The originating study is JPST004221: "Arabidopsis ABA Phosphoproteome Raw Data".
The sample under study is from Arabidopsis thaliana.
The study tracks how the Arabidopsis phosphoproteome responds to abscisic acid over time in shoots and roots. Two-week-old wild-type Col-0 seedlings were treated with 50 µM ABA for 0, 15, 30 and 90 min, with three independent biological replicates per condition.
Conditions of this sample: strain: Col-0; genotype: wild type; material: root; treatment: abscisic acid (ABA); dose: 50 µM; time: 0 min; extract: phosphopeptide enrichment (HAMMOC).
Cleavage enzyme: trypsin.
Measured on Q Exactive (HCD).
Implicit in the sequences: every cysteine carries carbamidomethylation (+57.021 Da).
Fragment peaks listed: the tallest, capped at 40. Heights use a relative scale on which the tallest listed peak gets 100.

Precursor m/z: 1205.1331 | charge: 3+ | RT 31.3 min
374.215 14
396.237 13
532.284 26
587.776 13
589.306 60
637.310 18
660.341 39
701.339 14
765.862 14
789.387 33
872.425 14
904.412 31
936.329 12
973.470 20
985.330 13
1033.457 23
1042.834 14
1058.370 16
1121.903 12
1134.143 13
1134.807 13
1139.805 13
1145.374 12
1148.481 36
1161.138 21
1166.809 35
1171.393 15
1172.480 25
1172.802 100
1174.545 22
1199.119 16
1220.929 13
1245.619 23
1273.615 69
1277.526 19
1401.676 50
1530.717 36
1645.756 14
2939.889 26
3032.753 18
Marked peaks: 374.215 y3, 532.284 y5, 589.306 y6, 660.341 y7, 789.387 y8, 904.412 y9, 1033.457 y10, 1148.481 y11, 1277.526 y12, 985.330 y18++, 396.237 b4, 872.425 b10, 973.470 b11, 1174.545 b13, 587.776 b13++, 1273.615 b14, 637.310 b14++, 1401.676 b15, 701.339 b15++, 1530.717 b16, 765.862 b16++, 936.329 y18-H3PO4++, 1121.903 y21-H3PO4++, 1245.619 a14, 1172.480 parent-H3PO4+++
Peptide: RPAASGASSSTSNVQENGS(ph)GS(ph)EDEDEDEAGGTQAR, confident
Mods: phosphorylation on S19 and phosphorylation on S21
Molecular formula: C131H211N45O71P2
Calculated monoisotopic mass: 3612.3759 Da
Mass error: +0.4 ppm
Cleavages seen: 17 of 34
Precursor neutral mass: 3612.377 Da